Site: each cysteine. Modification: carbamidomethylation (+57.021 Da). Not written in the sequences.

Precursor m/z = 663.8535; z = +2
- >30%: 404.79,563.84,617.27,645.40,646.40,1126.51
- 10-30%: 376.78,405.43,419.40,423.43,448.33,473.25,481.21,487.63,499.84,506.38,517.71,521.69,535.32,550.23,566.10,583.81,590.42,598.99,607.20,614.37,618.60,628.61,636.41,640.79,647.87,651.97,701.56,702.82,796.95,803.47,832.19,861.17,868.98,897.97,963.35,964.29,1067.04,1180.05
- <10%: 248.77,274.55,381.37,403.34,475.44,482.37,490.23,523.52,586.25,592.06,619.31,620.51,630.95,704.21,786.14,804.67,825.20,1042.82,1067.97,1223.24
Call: ISYCTTLDILK [99%]
PTMs: only the fixed ones; Monoisotopic mass: 1325.6901 Da; Cleavages seen: 3 of 10; From protein: Aminotransferase (Amuc_1589, B2ULM2); Species: Akkermansia muciniphila; Residues the ladder does not order: I1-S2, T5-K11
Marked peaks: 563.84 y9++, 607.20 b5-H2O+ or y10++, 803.47 y7+, 804.67 y7+ iso1, 963.35 y8+, 1126.51 y9+

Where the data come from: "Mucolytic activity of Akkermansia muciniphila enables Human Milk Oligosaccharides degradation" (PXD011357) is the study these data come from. Species: Akkermansia muciniphila ATCC BAA-835. Experimental condition: strain: Muc T (ATCC BAA-835); material: cells; genotype: wild type; medium: basal medium with 0.5% purified mucin; time: 15 h. Proteins were subjected to digestion with trypsin. Measured on LTQ Orbitrap (CID). Low-resolution MS/MS; allow 0.5 m/z on fragment masses.